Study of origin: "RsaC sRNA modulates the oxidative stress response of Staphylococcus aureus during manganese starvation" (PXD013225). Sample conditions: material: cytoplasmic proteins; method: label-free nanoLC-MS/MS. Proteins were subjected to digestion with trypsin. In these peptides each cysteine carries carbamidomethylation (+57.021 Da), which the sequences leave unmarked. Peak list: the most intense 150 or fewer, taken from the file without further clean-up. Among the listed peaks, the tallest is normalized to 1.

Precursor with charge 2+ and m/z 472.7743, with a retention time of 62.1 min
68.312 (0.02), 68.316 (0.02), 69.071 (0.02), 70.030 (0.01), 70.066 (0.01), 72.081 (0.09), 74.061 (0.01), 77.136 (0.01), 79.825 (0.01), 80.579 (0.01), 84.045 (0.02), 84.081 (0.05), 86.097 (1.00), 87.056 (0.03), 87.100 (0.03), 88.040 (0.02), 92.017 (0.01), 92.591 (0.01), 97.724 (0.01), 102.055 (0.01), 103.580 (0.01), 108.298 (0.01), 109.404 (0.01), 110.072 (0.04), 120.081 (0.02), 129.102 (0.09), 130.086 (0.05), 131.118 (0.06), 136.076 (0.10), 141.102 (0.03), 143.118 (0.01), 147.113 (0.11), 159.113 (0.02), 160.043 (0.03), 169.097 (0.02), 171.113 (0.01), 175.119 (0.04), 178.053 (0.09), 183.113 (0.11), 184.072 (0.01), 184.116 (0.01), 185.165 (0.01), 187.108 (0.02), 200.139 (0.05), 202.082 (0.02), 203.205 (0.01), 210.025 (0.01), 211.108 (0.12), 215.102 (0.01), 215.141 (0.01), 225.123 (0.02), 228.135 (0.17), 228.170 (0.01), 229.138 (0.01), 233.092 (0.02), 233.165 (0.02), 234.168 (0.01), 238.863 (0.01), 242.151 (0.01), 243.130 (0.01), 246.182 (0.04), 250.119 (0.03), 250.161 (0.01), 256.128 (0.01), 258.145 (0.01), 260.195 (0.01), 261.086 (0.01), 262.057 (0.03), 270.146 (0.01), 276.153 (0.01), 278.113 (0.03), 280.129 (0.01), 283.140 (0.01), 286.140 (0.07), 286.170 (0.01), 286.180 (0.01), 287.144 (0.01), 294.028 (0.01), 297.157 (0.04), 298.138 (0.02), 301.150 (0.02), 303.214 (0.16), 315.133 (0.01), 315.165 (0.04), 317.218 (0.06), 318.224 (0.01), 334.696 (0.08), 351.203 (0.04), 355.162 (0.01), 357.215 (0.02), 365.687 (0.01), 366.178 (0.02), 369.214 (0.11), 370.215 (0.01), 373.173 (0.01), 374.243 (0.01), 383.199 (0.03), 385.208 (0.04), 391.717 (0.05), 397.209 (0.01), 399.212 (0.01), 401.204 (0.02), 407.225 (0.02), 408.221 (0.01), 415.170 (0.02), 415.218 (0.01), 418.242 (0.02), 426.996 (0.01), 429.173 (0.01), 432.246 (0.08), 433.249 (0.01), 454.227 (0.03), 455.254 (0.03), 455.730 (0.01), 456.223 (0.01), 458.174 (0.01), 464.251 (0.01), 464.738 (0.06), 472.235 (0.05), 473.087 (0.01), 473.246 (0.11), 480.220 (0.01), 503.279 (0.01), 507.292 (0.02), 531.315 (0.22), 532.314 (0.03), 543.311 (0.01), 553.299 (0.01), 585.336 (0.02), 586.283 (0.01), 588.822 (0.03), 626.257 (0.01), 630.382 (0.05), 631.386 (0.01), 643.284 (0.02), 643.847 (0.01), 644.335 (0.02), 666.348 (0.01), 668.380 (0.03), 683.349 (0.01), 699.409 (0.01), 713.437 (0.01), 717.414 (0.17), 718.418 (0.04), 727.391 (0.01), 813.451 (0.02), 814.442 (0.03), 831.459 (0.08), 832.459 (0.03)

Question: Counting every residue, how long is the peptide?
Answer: Its length is 9 residues.

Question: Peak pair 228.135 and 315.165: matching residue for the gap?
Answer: The interval measures 87.030 and matches serine (S), residue mass 87.032.

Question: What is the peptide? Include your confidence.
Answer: LNSVVDAVK 99%

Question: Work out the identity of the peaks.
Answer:
72.081  immonium V
84.081  immonium K-NH3
86.097  immonium L/I
87.056  immonium N
87.100  immonium L/I+i
88.040  immonium D
129.102  y1-H2O
130.086  y1-NH3
143.118  internal AV-CO
147.113  y1
159.113  internal SV-CO
169.097  internal SV-H2O
171.113  internal AV
184.072  internal NS-H2O
187.108  internal SV
200.139  a2
202.082  internal NS
211.108  b2-NH3
215.102  internal VD
228.135  b2
228.170  y2-H2O
229.138  b2+i
246.182  y2
283.140  internal NSV-H2O
286.140  internal VDA
287.144  internal VDA+i
297.157  b3-H2O
298.138  b3-NH3
301.150  internal NSV
315.165  b3
317.218  y3
318.224  y3+i
385.208  internal VVDA
397.209  b4-NH3
401.204  internal SVVD
407.225  y8-H2O(2+)
415.218  y4-NH3
432.246  y4
433.249  y4+i
531.315  y5
532.314  y5+i
630.382  y6
631.386  y6+i
699.409  y7-H2O
717.414  y7
718.418  y7+i
813.451  y8-H2O
831.459  y8
832.459  y8+i

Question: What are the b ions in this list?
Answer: b2 and b3.

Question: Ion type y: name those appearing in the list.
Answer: y1, y2, y3, y4, y5, y6, y7 and y8.

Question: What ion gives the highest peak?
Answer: For m/z 86.097, the assignment is immonium L/I: the immonium ion of leucine or isoleucine.

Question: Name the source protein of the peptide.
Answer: UPF0478 protein SAV1739 (SAV1739, Q99TC5), residues 76 to 84.